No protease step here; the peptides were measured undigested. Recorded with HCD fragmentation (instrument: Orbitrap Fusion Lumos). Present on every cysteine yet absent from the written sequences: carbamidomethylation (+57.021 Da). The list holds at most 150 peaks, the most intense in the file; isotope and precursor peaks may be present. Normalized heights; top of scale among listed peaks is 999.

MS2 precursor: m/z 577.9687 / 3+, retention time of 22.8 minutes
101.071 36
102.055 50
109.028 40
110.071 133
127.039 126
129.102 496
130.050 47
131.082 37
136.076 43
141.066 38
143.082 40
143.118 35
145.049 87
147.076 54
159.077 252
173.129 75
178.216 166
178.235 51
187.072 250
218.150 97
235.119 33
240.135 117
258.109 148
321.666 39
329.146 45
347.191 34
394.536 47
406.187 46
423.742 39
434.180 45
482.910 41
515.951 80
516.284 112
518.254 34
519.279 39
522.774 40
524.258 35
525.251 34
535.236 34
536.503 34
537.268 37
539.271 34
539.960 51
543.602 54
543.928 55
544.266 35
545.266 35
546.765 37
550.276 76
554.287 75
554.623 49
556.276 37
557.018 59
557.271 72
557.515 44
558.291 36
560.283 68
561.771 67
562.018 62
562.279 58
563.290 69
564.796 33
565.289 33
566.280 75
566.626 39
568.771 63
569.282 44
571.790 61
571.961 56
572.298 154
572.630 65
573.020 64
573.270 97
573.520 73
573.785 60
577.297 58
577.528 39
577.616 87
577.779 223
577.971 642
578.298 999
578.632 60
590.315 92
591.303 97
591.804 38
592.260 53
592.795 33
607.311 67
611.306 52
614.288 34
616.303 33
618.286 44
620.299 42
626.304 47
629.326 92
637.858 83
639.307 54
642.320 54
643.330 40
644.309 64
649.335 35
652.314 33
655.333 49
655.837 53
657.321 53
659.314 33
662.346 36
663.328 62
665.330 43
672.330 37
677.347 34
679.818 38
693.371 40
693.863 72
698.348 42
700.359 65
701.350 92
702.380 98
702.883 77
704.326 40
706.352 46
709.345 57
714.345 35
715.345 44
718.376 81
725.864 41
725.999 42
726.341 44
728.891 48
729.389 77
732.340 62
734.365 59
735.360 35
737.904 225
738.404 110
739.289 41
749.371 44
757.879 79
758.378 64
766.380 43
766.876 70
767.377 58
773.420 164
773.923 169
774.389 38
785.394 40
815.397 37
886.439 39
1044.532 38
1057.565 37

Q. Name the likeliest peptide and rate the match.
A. DAAAEKAGTAKQATAEKA
Confidence: confident, 99%
Next best: nothing close

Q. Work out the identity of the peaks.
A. 101.07 is immonium Q; 102.06 is immonium E; 159.08 is a2; 187.07 is b2; 218.15 is y2; 258.11 is b3; 329.15 is b4; 347.19 is y3; 423.74 is y8^2+; 515.95 is y16^3+; 516.28 is y16^3+ iso1; 519.28 is y5; 571.79 is b12^2+; 571.96 is precursor-H2O^3+; 572.30 is precursor-NH3^3+; 572.63 is precursor-NH3^3+ iso1; 577.97 is precursor^3+; 590.32 is y6; 607.31 is b13^2+; 629.33 is a7; 637.86 is y13^2+; 639.31 is b7-H2O; 657.32 is b7; 693.37 is y14-H2O^2+; 693.86 is y14-NH3^2+; 700.36 is y7-H2O; 701.35 is y7-NH3; 702.38 is y14^2+; 702.88 is y14^2+ iso1; 714.35 is b8; 718.38 is y7; 728.89 is y15-H2O^2+; 729.39 is y15-NH3^2+; 737.90 is y15^2+; 738.40 is y15^2+ iso1; 749.37 is b16-NH3^2+; 757.88 is b16^2+; 758.38 is b16^2+ iso1; 773.42 is y16^2+; 773.92 is y16^2+ iso1; 815.40 is b9; 886.44 is b10; 1057.57 is y11-H2O